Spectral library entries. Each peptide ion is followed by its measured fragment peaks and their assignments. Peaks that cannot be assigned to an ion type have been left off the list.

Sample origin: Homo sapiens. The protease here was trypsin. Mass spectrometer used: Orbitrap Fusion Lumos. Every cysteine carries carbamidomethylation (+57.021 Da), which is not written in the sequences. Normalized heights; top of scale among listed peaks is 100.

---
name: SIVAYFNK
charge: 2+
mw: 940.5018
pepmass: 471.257
mz_values: [173.128, 741.389, 201.123, 642.321, 261.156, 571.286, 408.224, 136.076, 129.102, 120.081, 334.176, 147.113, 244.129, 300.191, 130.086, 183.113, 391.200, 462.741, 243.145, 382.175, 425.181, 481.244]
intensity_values: [100, 30, 26, 20, 19, 16, 15, 13, 13, 12, 8, 7, 4, 3, 3, 3, 2, 2, 2, 2, 2, 2]
ion: ["a2", "y6", "b2", "y5", "y2", "y4", "y3", "Y immonium", "y1-H2O", "F immonium", "VAY internal", "y1", "y2-NH3", "b3", "y1-NH3", "b2-H2O", "y3-NH3", "precursor-NH3(2+)", "y2-H2O", "AYF internal", "YFN internal", "VAYF internal"]
Estimated probability: 99%

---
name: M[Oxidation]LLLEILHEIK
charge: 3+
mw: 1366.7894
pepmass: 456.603
mz_values: [233.131, 526.297, 881.510, 639.380, 147.112, 380.192, 752.467, 129.101, 261.126, 130.086, 197.128, 497.800, 260.196, 435.271, 665.418, 310.210, 374.209, 356.218]
intensity_values: [100, 85, 81, 51, 50, 44, 39, 39, 37, 36, 33, 33, 33, 27, 26, 24, 23, 23]
ion: ["a2", "y4", "y7", "y5", "y1", "LHE internal", "y6", "y1-H2O", "b2", "y1-NH3", "b2-CH4SO", "y8(2+)", "y2", "precursor-CH4SO(3+)", "b6-CH4SO", "b3-CH4SO", "b3", "LLE internal"]
Estimated probability: 99%

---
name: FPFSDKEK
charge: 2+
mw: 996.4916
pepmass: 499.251
mz_values: [425.718, 753.376, 120.080, 217.133, 606.308, 850.427, 245.128, 129.101, 490.245, 416.712, 147.112, 404.249, 735.366, 722.340, 478.228, 377.190, 276.156, 704.318, 588.294, 447.183, 130.086, 575.283, 460.203, 519.275, 244.128, 392.194]
intensity_values: [100, 72, 62, 41, 39, 37, 26, 22, 22, 17, 12, 10, 7, 7, 7, 6, 5, 5, 5, 5, 5, 4, 4, 4, 4, 3]
ion: ["y7(2+)", "y6", "F immonium", "a2", "y5", "y7", "b2", "y1-H2O", "precursor-H2O(2+)", "y7-H2O(2+)", "y1", "y3", "y6-H2O", "b6", "FSDK internal", "y6(2+)", "y2", "PFSDKE internal", "y5-H2O", "PFSD internal", "y1-NH3", "PFSDK internal", "SDKE internal", "y4", "DK internal", "b3"]
Estimated probability: 99%